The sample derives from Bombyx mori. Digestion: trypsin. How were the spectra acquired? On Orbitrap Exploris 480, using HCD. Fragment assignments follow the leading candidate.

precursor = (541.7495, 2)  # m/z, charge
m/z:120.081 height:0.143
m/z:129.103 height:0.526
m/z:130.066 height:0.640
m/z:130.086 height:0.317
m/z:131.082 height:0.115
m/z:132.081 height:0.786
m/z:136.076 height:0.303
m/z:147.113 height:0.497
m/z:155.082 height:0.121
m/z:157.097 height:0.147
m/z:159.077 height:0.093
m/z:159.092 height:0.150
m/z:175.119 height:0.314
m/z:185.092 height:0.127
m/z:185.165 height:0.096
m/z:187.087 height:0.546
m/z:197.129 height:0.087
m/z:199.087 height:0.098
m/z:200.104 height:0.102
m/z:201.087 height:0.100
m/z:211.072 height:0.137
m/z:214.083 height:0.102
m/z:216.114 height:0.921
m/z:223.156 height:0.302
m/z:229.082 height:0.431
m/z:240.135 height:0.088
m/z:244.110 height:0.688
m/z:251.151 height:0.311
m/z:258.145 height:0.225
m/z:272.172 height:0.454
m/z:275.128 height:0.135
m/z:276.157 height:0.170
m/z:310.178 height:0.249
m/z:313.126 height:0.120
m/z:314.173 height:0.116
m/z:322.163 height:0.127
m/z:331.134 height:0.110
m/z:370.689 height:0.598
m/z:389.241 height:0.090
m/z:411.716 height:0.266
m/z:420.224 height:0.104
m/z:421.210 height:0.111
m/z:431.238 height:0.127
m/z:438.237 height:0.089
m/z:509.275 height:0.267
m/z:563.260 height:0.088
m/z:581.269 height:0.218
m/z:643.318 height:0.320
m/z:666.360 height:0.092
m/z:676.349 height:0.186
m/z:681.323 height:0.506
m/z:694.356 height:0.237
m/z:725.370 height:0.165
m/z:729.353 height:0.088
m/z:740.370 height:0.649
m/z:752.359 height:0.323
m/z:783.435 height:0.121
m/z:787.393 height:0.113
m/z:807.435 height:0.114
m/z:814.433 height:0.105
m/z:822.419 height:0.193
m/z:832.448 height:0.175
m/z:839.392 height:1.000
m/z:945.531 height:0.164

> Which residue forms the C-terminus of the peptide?
Lysine, K.

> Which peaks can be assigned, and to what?
129.103 (y1-H2O); 130.086 (y1-NH3); 136.076 (immonium Y); 147.113 (y1); 159.092 (immonium W); 216.114 (a2); 244.110 (b2); 310.178 (y2); 420.224 (y3-H2O); 421.210 (y3-NH3); 438.237 (y3); 509.275 (y4); 681.323 (y6); 752.359 (y7); 839.392 (y8)

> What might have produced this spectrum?
GWSAGDAQYK (very strong)

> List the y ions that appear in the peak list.
y1, y2, y3, y4, y6, y7 and y8.

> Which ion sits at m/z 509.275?
The peak at m/z 509.275 comes from y4, that is, the last 4 residues (AQYK), charge 1+.